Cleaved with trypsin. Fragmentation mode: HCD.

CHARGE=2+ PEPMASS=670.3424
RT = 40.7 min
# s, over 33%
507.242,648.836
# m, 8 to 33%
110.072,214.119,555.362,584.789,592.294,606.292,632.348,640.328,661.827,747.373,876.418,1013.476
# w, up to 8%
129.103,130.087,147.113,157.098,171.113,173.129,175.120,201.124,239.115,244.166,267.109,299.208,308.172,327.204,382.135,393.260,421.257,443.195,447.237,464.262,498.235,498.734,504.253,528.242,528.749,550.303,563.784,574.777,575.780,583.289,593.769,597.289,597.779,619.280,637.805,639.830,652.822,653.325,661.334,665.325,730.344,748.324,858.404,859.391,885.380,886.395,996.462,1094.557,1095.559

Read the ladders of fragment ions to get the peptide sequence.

Neutral mass 1338.670 Da (precursor m/z 670.3424, 2+).

In the y series, reading runs from the C-terminus and begins at water plus a proton (19.018):
y1 147.113: +128.095 = K
y? 632.348: +485.235 = residues left unassigned
y? 747.373: +115.025 = D
y? 876.418: +129.045 = E
y? 1013.476: +137.058 = H
Last y ion to whole peptide (MH+): 326.20 = residues left unassigned

Here is the b series, read from the N-terminus and starting from a proton (1.007):
b? 157.098: +156.091 = possibly R, or G + V (order not shown)
b? 214.119: +57.021 = G
b? 327.204: +113.085 = L/I
b? 464.262: +137.058 = H

That gives <gap 156.091>GLHED<gap 485.235>K; these steps do not settle the rest. Leu and Ile weigh the same, so both are written L.

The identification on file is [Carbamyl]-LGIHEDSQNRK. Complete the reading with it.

The gap of 156.091 is [Carbamyl]-L, calculated 156.090.
The gap of 485.235 is SQNR, calculated 485.235.
The peptide's calculated mass is 1338.664 Da.

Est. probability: 99%
Assigned peaks: [(147.11, "y1"), (632.35, "y5"), (747.37, "y6"), (876.42, "y7"), (1013.48, "y8"), (507.24, "y8(2+)"), (563.78, "y9(2+)"), (592.29, "y10(2+)"), (157.10, "b1"), (214.12, "b2"), (327.20, "b3"), (464.26, "b4"), (597.29, "b10(2+)"), (130.09, "y1-17"), (730.34, "y6-17"), (858.40, "y7-18"), (859.39, "y7-17"), (498.24, "y8-18(2+)"), (498.73, "y8-17(2+)"), (583.29, "y10-18(2+)"), (129.10, "a1"), (299.21, "a3"), (661.33, "prec-18(2+)"), (661.83, "prec-17(2+)"), (171.11, "internal-GI"), (239.12, "internal-HE-28"), (267.11, "internal-HE"), (308.17, "internal-GIH"), (382.14, "internal-HED"), (110.07, "imm. H")]